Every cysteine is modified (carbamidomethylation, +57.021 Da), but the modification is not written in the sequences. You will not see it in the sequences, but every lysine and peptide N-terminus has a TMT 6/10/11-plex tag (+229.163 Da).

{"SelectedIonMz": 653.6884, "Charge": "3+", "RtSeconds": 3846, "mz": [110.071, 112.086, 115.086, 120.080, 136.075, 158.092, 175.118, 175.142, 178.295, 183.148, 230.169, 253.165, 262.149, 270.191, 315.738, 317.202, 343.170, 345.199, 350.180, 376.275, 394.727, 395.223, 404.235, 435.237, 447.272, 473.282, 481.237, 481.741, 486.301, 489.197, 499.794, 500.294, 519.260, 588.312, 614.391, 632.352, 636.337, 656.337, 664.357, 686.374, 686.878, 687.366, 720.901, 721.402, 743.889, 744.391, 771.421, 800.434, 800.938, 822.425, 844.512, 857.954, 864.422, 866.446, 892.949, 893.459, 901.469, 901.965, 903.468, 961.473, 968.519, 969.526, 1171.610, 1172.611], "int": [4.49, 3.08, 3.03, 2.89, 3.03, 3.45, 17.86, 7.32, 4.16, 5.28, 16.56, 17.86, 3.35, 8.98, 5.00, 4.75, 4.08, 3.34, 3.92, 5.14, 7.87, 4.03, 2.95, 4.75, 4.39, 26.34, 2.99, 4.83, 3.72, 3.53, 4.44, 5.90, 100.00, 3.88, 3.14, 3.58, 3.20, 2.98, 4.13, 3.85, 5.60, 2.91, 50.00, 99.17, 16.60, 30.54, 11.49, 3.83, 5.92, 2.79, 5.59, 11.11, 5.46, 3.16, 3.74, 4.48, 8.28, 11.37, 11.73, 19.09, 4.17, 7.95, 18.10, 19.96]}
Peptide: SSDIRPLPFEDLNAR - secure
PTMs: only the fixed ones
Mass error: +0.5 ppm
Explained intensity: 56%
Bond coverage: 11 of 14
From protein: Sprouty-related, EVH1 domain-containing protein 1 (Spred1, Q924S8)
Taxon: Mus musculus
Order taken from the database: P6-L7, F9-E10, N13-A14
Assignments:
112.086	imm(R-17)
120.080	imm(F)
158.092	y1-17
175.118	y1
230.169	whole tag
270.191	IR internal
317.202	b1
343.170	y3-17
350.180	y6-18^2
394.727	b5^2
404.235	b2
473.282	y4
481.237	y8^2
489.197	PFED internal
499.794	b7^2
519.260	b3
588.312	y5
632.352	b4
664.357	y11^2
686.374	b10^2
686.878	b10^2 13C
720.901	y12^2
743.889	b11^2
771.421	b5-17
800.434	b12^2
800.938	b12^2 13C
864.422	y7
961.473	y8
1171.610	y10
1172.611	y10 13C

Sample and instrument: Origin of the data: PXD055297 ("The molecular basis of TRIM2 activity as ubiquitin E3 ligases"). The study covers Homo sapiens and Mus musculus. Sample details: method: TMT isobaric labelling, high pH reversed-phase fractionation, nanoLC-MS/MS DDA; fraction: fraction 10. Digestion enzyme: trypsin. Fragmentation = HCD.